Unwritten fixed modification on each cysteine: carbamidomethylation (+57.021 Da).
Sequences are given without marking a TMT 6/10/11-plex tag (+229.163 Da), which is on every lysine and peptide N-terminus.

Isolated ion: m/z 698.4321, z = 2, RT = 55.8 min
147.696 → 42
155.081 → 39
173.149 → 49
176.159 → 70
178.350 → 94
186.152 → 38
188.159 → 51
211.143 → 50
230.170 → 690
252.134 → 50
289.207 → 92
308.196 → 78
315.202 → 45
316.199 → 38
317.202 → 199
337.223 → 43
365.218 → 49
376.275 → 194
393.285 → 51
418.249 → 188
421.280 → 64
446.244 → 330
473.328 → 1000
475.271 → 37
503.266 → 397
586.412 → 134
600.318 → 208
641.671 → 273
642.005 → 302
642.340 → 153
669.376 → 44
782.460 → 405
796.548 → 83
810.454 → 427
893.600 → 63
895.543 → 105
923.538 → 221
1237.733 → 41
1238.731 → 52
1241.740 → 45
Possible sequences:
1) SEGPPLLPK: 99%
Elemental formula: C59[13C]8H112N12[15N]2O17
Precursor mass error: -3.0 ppm
Intensity explained: 78%
Protein match: Rab11 family-interacting protein 1 (RAB11FIP1, Q6WKZ4)
Position in protein: 625-633
Protein's organism: Homo sapiens
Neutral mass: 1394.850 Da
Peaks accounted for:
* 376.275 = y(1)
* 473.328 = y(2)
* 586.412 = y(3)
* 796.548 = y(5)
* 893.600 = y(6)
* 317.202 = b(1)
* 446.244 = b(2)
* 503.266 = b(3)
* 600.318 = b(4)
* 810.454 = b(6)
* 923.538 = b(7)
* 289.207 = a(1)
* 418.249 = a(2)
* 475.271 = a(3)
* 782.460 = a(6)
* 895.543 = a(7)
* 155.081 = internal GP
* 211.143 = internal PL
* 252.134 = internal GPP
* 308.196 = internal PPL
* 365.218 = internal GPPL
* 421.280 = internal PPLL
* 230.170 = intact tag

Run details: Organisms in this study: Homo sapiens and Mus musculus. Sample details: material: patient-derived xenograft tumor; clinical group: ER-positive breast cancer; fraction: 05. Digestion enzyme: trypsin. Instrument: LTQ Orbitrap; fragmentation: HCD.